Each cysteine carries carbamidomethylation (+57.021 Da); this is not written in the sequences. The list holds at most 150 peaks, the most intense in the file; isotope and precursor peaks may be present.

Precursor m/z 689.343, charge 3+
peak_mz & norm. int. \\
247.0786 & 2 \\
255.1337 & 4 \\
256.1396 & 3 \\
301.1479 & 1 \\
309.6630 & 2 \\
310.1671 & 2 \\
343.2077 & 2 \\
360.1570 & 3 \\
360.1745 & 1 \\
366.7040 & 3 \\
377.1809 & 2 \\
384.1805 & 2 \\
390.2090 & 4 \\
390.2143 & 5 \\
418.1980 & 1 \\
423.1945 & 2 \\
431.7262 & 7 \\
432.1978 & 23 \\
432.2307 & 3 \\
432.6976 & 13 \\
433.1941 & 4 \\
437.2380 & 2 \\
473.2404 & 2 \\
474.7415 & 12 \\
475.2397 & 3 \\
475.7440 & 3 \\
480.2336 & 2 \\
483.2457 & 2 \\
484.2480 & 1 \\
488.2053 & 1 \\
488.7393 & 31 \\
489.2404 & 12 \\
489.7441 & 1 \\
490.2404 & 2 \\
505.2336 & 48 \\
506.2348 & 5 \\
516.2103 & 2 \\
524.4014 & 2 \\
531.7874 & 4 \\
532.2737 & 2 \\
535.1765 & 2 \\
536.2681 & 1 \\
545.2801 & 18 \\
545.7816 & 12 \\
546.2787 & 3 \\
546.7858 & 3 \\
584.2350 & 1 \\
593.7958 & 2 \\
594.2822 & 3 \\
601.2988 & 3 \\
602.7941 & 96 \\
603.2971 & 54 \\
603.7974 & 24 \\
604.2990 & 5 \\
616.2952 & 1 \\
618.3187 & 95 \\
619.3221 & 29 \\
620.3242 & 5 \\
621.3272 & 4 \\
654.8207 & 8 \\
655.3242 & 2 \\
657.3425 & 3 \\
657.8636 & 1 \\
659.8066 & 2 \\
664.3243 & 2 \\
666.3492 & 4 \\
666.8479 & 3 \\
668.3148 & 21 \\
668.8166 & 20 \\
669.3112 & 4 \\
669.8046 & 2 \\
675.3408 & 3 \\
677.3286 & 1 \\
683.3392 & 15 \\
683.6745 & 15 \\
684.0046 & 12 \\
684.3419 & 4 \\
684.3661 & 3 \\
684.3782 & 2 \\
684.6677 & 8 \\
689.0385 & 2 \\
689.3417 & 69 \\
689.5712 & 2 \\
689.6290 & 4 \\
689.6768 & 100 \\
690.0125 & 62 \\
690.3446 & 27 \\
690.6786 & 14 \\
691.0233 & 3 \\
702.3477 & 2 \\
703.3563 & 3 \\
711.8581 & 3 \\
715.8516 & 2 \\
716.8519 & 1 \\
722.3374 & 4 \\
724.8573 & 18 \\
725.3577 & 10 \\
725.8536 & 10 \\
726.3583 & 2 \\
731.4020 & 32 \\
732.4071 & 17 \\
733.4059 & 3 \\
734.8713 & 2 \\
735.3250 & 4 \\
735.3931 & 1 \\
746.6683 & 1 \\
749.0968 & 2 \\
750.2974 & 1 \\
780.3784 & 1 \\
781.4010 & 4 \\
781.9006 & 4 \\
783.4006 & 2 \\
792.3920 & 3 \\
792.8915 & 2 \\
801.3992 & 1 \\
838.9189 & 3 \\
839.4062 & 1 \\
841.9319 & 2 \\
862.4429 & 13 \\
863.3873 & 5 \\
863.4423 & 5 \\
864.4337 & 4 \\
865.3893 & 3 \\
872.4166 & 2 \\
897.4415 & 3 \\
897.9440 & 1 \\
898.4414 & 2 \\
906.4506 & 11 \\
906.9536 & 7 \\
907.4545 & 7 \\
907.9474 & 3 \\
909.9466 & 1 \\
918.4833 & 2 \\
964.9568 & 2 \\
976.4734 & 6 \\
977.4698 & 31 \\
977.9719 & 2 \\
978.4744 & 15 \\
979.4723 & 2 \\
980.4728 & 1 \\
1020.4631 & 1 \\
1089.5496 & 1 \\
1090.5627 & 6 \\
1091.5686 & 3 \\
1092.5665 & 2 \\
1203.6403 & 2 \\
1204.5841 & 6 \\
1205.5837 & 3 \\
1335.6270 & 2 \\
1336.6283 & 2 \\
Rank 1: [Delta:H(2)C(2)]-LDEVDHQILDMLIDNTR
Probability: 55%
Fragment matches: 255.13 = b2; 301.15 = y5-NH3^2+; 309.66 = y5^2+; 360.16 = int. LDM; 384.18 = b3; 390.21 = y3; 423.19 = b7-H2O^2+; 431.73 = y7^2+; 432.20 = b7^2+; 432.23 = y7^2+ M+1; 432.70 = b7^2+ M+1; 473.24 = int. ILDM; 483.25 = b4; 488.21 = y4-NH3; 488.74 = b8^2+; 489.24 = b8^2+ M+1; 489.74 = b8^2+ M+2; 505.23 = y4; 506.23 = y4 M+1; 545.28 = b9^2+; 545.78 = b9^2+ M+1; 546.28 = b9^2+ M+2; 546.79 = b9^2+ M+3; 593.80 = b10-H2O^2+; 594.28 = b10-NH3^2+; 601.30 = y5-NH3; 602.79 = b10^2+; 603.30 = b10^2+ M+1; 603.80 = b10^2+ M+2; 604.30 = b10^2+ M+3; 618.32 = y5; 619.32 = y5 M+1; 620.32 = y5 M+2; 657.34 = y11-H2O^2+; 659.81 = b11-NH3^2+; 666.35 = y11^2+; 666.85 = y11^2+ M+1; 668.31 = b11^2+; 668.82 = b11^2+ M+1; 683.34 = parent-H2O^3+; 683.67 = parent-H2O^3+ M+1; 684.00 = parent-H2O^3+ M+2; 684.34 = parent-H2O^3+ M+3; 689.34 = parent^3+; 689.68 = parent^3+ M+1; 690.01 = parent^3+ M+2; 690.34 = parent^3+ M+3; 715.85 = b12-H2O^2+; 724.86 = b12^2+; 725.36 = b12^2+ M+1; 725.85 = b12^2+ M+2; 726.36 = b12^2+ M+3; 731.40 = y6; 732.41 = y6 M+1; 733.41 = y6 M+2; 735.33 = b6; 781.40 = b13^2+; 781.90 = b13^2+ M+1; 792.39 = y13^2+; 792.89 = y13^2+ M+1; 838.92 = b14^2+; 841.93 = y14^2+; 862.44 = y7; 863.39 = b7; 863.44 = y7 M+1; 897.44 = y15-H2O^2+; 897.94 = y15-H2O^2+ M+1; 898.44 = y15-H2O^2+ M+2; 906.45 = y15^2+; 906.95 = y15^2+ M+1; 907.45 = y15^2+ M+2; 976.47 = b8; 977.47 = y8; 978.47 = y8 M+1; 979.47 = y8 M+2; 980.47 = y8 M+3; 1089.55 = b9; 1090.56 = y9; 1091.57 = y9 M+1; 1092.57 = y9 M+2; 1203.64 = y10; 1204.58 = b10; 1205.58 = b10 M+1; 1335.63 = b11; 1336.63 = b11 M+1

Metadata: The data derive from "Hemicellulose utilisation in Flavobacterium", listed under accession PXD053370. The sample derives from Flavobacterium sp. F52. The sample: strain: DSM2064 (UW101); material: whole cells; medium: minimal A medium with xyloglucan. The proteins underwent trypsin digestion. Instrument: Orbitrap Fusion.